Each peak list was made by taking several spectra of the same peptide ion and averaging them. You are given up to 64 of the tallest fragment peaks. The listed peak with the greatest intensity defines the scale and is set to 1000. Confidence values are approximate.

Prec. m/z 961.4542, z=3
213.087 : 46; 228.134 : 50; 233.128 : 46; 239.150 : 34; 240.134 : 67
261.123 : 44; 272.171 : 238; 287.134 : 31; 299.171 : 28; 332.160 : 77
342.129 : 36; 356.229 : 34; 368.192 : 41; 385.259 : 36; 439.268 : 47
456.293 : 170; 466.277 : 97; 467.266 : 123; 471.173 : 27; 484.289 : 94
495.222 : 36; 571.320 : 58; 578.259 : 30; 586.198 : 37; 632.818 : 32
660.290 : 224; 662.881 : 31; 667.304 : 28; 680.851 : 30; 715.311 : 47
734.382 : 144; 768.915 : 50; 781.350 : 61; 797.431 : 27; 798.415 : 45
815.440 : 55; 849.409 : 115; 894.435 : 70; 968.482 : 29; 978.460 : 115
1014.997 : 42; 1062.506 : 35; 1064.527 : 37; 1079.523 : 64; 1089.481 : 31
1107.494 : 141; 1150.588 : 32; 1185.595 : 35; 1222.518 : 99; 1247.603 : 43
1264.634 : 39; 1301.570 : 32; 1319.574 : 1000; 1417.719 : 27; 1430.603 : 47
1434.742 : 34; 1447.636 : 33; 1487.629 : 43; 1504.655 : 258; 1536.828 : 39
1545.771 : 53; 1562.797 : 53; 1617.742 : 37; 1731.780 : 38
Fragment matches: 272.17 (y2), 385.26 (y3), 456.29 (y4), 571.32 (y5), 734.38 (y6), 849.41 (y7), 978.46 (y8), 1107.49 (y9), 1222.52 (y10), 1319.57 (y11), 660.29 (y11^2+), 1447.64 (y12), 1504.66 (y13), 1617.74 (y14), 484.29 (b5), 815.44 (b8), 1150.59 (b11), 439.27 (y4-17), 1089.48 (y9-18), 1301.57 (y11-18), 1430.60 (y12-17), 715.31 (y12-18^2+), 1487.63 (y13-17), 239.15 (b2-18), 240.13 (b2-17), 368.19 (b4-17), 466.28 (b5-18), 467.27 (b5-17), 797.43 (b8-18), 798.42 (b8-17), 1247.60 (b12-18), 680.85 (b13-18^2+), 1417.72 (b14-18), 1545.77 (b15-18), 213.09 (PD internal), 228.13 (GAV internal), 233.13 (PY-28 internal), 261.12 (PY internal), 299.17 (LGQ internal), 332.16 (PYA internal), 342.13 (PDE internal), 356.23 (KGAV internal), 471.17 (PDEE internal), 495.22 (PYAY internal), 586.20 (PDEED internal), 667.30 (PYAYTA internal)
Candidate: QKGAVPYAYTAN(deam)LGQPDEEDYDAIPR
Probability correct: 99%
Other candidates: none
Modified residues: deamidation on N12 | Elemental formula: C127H188N32O45 | Cleavages seen: 16 of 25 | Protein match: Argininosuccinate synthase (argG, P0A6E4) | Position in protein: 33-58 | Species: Escherichia coli

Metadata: The biological source of the sample is Escherichia coli. Fragmentation method: HCD.